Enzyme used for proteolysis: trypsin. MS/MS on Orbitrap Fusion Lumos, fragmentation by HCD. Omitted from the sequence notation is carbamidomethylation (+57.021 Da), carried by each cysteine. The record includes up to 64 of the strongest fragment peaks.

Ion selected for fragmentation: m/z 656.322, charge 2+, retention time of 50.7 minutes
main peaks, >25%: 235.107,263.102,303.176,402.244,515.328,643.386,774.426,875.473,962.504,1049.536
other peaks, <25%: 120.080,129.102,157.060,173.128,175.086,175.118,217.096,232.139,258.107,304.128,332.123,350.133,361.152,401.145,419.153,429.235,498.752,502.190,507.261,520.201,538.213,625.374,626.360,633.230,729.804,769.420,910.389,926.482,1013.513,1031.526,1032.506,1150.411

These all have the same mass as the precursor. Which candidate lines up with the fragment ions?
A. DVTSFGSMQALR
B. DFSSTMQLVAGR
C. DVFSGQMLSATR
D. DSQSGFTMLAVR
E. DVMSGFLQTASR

Selected: B, DFSSTMQLVAGR. Ion matches (b and y): 2 for A, 14 for B, 1 for C, 1 for D and 1 for E.

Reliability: 99%
Assignments: 120.080 = imm(F), 175.118 = y1, 232.139 = y2, 235.107 = a2, 263.102 = b2, 303.176 = y3, 332.123 = b3-H2O, 350.133 = b3, 361.152 = int TMQ, 402.244 = y4, 419.153 = b4-H2O, 429.235 = y8-H2O²⁺, 515.328 = y5, 520.201 = b5-H2O, 538.213 = b5, 626.360 = y6-NH3, 643.386 = y6, 774.426 = y7, 875.473 = y8, 910.389 = b8, 962.504 = y9, 1031.526 = y10-H2O, 1032.506 = y10-NH3, 1049.536 = y10